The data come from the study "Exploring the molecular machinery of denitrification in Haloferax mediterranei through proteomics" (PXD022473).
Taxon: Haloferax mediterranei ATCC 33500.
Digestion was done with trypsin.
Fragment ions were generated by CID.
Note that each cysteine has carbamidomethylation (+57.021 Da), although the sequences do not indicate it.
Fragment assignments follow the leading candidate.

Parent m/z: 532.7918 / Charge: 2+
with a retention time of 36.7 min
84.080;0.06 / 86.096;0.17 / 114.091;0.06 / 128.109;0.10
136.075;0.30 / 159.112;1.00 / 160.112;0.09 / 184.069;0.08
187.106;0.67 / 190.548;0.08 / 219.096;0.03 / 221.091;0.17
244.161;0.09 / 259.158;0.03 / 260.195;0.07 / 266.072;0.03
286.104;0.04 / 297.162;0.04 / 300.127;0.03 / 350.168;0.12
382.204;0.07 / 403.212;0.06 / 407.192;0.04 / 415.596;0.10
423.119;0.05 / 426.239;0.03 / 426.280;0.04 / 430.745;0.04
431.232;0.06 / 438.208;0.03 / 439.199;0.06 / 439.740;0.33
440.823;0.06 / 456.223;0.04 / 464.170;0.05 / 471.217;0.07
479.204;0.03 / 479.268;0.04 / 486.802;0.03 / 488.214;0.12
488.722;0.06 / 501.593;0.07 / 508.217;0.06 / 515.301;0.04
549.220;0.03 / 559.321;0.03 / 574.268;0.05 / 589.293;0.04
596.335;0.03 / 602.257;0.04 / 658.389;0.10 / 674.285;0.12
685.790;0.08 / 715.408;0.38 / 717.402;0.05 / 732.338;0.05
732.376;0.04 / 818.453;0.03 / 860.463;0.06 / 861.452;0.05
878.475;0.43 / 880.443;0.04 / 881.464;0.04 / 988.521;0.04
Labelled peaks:
84.080,immonium K-17
86.096,immonium L/I
136.075,immonium Y
159.112,a2
187.106,b2
221.091,int. YG
260.195,y2
350.168,b3
407.192,b4
431.232,y8-17^2+
439.740,y8^2+
559.321,y5
658.389,y6
715.408,y7
861.452,y8-17
878.475,y8
Potential peptides: {"SVYGVNNAIK": "98%"}
Modifications: none; Molecular formula: C47H77N13O15; Precursor mass error: +2.7 ppm; Matched intensity: 61%; Cleavages seen: 5 of 9; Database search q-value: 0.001; Protein: ABC-type dipeptide/oligopeptide/nickel transport system, substrate binding protein (dppA, I3R7C1); Location: 515-524; Organism: Haloferax mediterranei; Neutral mass: 1063.569 Da